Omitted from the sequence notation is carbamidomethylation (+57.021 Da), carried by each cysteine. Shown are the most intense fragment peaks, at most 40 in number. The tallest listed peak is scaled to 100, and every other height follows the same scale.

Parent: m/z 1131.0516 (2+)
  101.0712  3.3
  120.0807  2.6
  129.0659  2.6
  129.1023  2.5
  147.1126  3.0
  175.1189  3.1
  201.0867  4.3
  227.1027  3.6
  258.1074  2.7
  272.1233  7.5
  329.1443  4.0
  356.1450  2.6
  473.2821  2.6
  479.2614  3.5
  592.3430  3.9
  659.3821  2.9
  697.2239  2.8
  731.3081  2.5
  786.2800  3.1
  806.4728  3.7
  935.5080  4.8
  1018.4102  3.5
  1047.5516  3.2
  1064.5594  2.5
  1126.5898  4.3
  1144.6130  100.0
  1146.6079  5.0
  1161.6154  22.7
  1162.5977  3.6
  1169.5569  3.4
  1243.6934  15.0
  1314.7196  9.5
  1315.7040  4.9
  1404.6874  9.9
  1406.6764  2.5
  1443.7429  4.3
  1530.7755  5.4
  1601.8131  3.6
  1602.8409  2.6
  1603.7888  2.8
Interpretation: AEAMQEASEAVPSGMLSVLGQR
Reliability: high, 99%
PTMs: none
Precursor error: +2.6 ppm
Bonds covered: 12 of 21
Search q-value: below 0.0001
Species: Mus musculus
Observed mass: 2260.089 Da
Order taken from the database: A1-E2, M4-E6, S13-L16, S17-V18, L19-Q21
Peak identities: y1 (175.1189), y4 (473.2821), y6 (659.3821), y10 (1047.5516), y11 (1144.6130), y12 (1243.6934), y13 (1314.7196), y14 (1443.7429), y15 (1530.7755), y16 (1601.8131), b2 (201.0867), b3 (272.1233), b7 (731.3081), b10 (1018.4102), y11-H2O (1126.5898), int QE (258.1074), int QEA (329.1443), imm Q (101.0712)

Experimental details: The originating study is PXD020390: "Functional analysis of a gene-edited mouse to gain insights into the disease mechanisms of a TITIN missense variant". The origin of the sample is Mus musculus. The study characterises a CRISPR-edited mouse carrying the titin A178D missense variant, which is linked to non-compaction and dilated cardiomyopathy, to find the disease mechanism. Unsupervised proteomics compared hearts from wild-type and homozygous A178D littermates, with the myofilament and cytoplasmic protein fractions analysed separately. Sample details: material: heart. Protease for the digest: trypsin. Measured on Q Exactive.